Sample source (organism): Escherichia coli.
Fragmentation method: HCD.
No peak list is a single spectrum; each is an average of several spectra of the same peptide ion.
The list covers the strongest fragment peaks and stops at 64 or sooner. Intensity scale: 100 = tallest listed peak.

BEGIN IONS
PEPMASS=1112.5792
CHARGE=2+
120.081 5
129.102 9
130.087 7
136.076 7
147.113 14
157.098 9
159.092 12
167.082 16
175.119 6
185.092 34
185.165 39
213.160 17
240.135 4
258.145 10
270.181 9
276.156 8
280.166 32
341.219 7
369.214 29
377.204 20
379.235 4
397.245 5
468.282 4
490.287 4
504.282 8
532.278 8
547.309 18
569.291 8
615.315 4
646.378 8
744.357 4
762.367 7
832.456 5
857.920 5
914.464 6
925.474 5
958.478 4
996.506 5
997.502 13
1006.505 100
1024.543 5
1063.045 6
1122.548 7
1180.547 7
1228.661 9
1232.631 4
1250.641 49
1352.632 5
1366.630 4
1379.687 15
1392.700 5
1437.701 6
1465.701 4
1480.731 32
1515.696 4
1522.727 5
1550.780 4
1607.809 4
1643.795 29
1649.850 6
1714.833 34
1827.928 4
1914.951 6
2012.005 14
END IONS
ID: VIPSIAYTEPEVAWVGLTEK, carrying a sodium ion in place of a proton (+21.982 Da) at an undetermined site (confidence 99%)
Protein match: Dihydrolipoyl dehydrogenase (lpdA, P0A9P0)
Labelled peaks: 129.102: y1-18; 130.087: y1-17; 136.076: immonium Y; 147.113: y1; 157.098: int(VG); 159.092: immonium W; 167.082: int(PS-18); 185.092: int(PS); 185.165: a2; 213.160: b2; 258.145: y2-18; 270.181: int(VGL); 276.156: y2; 369.214: int(PSIA); 377.204: y3; 379.235: b4-18; 397.245: b4; 490.287: y4; 532.278: int(PSIAY); 547.309: y5; 646.378: y6; 832.456: y7; 857.920: y15^2; 914.464: y16^2; 996.506: b9; 997.502: y18-18^2; 1006.505: y18^2; 1063.045: y19^2; 1228.661: y11; 1379.687: y12; 1392.700: b13; 1480.731: y13; 1643.795: y14; 1714.833: y15; 1827.928: y16; 1914.951: y17; 2012.005: y18